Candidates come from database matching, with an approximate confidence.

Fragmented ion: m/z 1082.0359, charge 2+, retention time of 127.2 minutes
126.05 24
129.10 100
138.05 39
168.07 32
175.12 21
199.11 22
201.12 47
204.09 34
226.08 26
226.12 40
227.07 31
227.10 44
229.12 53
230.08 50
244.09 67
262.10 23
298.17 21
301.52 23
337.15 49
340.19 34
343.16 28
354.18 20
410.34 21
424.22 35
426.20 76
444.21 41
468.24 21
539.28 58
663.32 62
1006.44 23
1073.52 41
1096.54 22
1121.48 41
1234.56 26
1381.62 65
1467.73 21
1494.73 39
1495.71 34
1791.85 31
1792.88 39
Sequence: ENKPSIIFIDEVDALC[Carbamidomethyl]GSR, highly likely, 90%
Modified residues: carbamidomethylation on C16; Theoretical neutral mass: 2162.0678 Da; Observed mass: 2162.057 Da; Residues whose order the peaks leave open: E1-N2, P4-I6, E11-D13, A14-S18
Fragment annotation: 175.12 (y1); 226.08 (b2-H2O); 227.07 (b2-NH3); 244.09 (b2); 298.17 (int PSI); 354.18 (b3-H2O); 663.32 (y6); 1006.44 (y9); 1073.52 (precursor-NH3 2+); 1121.48 (y10); 1234.56 (y11); 1381.62 (y12); 1494.73 (y13); 1791.85 (y16)

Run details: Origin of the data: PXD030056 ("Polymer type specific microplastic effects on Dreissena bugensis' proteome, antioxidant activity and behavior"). Source species: Dreissena rostriformis bugensis. Sample conditions: material: digestive gland. Protease for the digest: trypsin. Data were collected on Q Exactive HF-X.